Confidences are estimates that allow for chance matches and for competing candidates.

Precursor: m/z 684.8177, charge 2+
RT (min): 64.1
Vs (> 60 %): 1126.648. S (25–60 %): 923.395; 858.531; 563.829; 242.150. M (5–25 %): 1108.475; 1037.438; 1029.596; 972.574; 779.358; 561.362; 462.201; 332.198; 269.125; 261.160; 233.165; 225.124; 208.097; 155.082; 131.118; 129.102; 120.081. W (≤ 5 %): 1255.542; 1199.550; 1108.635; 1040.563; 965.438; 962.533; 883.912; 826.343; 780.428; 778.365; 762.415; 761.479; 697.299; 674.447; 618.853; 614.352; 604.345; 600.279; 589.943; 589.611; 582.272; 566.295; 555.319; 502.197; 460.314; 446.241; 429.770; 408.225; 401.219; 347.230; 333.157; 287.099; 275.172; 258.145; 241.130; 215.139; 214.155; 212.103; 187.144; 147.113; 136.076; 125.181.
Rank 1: IFANPEDCAGFGK (0.99)
Calculated mass: 1367.6180 Da
Bond coverage: 9 of 12
Measured neutral mass: 1367.621 Da
What each peak is:
imm F	120.08
y1-H2O	129.10
y1	147.11
a2	233.17
b2	261.16
b3	332.20
FAN internal	333.16
y4	408.23
b4	446.24
y9++	462.20
y6	582.27
y7	697.30
y8	826.34
y9	923.40
y10	1037.44
y11	1108.48
y12	1255.54

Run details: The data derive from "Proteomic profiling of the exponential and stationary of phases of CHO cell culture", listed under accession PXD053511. organism=Cricetulus griseus. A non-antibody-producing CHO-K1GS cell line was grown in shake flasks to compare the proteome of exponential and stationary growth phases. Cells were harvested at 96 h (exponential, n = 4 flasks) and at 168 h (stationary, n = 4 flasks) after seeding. Experimental condition: strain: CHO-K1GS (non-antibody producing); material: cell pellet; medium: CD FortiCHO with 4 mM L-glutamine; treatment: cycloheximide before harvest; dose: 100 µg/ml for 5 min; time: 96 h (exponential phase). The sample was digested using trypsin. Setup: Orbitrap Eclipse, HCD.